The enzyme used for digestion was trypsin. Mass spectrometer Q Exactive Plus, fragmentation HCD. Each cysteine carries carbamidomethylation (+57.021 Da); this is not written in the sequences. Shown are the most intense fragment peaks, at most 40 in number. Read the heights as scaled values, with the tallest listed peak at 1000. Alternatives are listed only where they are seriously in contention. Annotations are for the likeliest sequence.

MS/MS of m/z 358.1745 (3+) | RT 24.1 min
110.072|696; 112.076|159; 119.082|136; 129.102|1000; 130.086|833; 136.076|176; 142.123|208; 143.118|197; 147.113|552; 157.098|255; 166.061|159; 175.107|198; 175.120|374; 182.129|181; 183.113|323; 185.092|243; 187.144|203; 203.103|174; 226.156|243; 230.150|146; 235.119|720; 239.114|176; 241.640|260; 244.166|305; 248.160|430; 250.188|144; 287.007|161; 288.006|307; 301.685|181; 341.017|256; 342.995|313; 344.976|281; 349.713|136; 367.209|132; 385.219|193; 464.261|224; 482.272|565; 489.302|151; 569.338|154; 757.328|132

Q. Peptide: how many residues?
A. 9 residues.

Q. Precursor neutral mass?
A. 1071.502 Da, the result of (m/z minus 1.00728) times 3.

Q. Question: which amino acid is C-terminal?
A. Lysine, K.

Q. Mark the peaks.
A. 110.07 (imm(H)); 129.10 (y1-H2O); 130.09 (y1-NH3); 147.11 (y1); 187.14 (a2); 230.15 (y2-H2O); 241.64 (y4++); 248.16 (y2); 367.21 (y3-H2O); 385.22 (y3); 464.26 (y4-H2O); 482.27 (y4); 757.33 (y6)

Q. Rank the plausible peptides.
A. LTTCDPHTK
Confidence: 99%

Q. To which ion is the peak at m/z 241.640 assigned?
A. m/z 241.640 is assigned as y4++, that is, the last 4 residues (PHTK), charge 2+.

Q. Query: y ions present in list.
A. y1, y2, y3, y4 and y6.

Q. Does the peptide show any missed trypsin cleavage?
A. There are none.